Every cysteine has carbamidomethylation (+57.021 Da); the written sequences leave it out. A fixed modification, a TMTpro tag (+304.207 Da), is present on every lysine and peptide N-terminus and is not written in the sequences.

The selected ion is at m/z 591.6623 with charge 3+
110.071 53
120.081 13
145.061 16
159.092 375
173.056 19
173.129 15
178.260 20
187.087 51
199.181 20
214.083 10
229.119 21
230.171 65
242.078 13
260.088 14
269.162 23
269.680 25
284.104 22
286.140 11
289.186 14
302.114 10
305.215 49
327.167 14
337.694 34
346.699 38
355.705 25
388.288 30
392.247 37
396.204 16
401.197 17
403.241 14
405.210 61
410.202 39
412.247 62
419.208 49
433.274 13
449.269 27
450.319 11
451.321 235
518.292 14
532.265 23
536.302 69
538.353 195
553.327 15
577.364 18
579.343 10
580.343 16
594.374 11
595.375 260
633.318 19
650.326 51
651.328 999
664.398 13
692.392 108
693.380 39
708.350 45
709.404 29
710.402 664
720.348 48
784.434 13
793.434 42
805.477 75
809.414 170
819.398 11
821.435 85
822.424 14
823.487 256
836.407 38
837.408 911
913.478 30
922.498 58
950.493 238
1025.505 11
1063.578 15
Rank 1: SGSDWILN[+0.9840]GSK
Reliability: 99%
Alternatives: n/a
Elemental formula: C66[13C]14H127N15[15N]4O25
Theoretical neutral mass: 1771.9602 Da
Error: +2.8 ppm
Bond coverage: 10 of 10
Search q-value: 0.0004
Protein match: Long-chain specific acyl-CoA dehydrogenase, mitochondrial (Acadl, P51174)
Observed mass: 1771.965 Da
Peak annotations: internal GS = 145.061, immonium W = 159.092, internal N[+0.9840]G = 173.056, internal LN[+0.9840] = 229.119, internal GSD-H2O = 242.078, internal GSD = 260.088, y2++ = 269.680, internal LN[+0.9840]G = 286.140, y3-H2O++ = 289.186, internal DW = 302.114, whole tag = 305.215, y4-H2O++ = 346.699, y4++ = 355.705, b1 = 392.247, y5-H2O++ = 403.241, y5++ = 412.247, b2 = 449.269, y1 = 451.321, b3-H2O = 518.292, b3 = 536.302, y2 = 538.353, y3-H2O = 577.364, y3 = 595.375, b4-H2O = 633.318, b4 = 651.328, y4-H2O = 692.392, y4-NH3 = 693.380, y4 = 710.402, y5-H2O = 805.477, a5 = 809.414, b5-H2O = 819.398, y5 = 823.487, b5 = 837.408, a6 = 922.498, b6 = 950.493, b7 = 1063.578

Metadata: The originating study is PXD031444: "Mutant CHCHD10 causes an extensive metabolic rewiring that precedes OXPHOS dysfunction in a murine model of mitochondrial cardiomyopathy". Sample: Mus musculus. The sample: material: heart. Digestion was done with trypsin. Spectra from Orbitrap Fusion Lumos, fragmentation method HCD.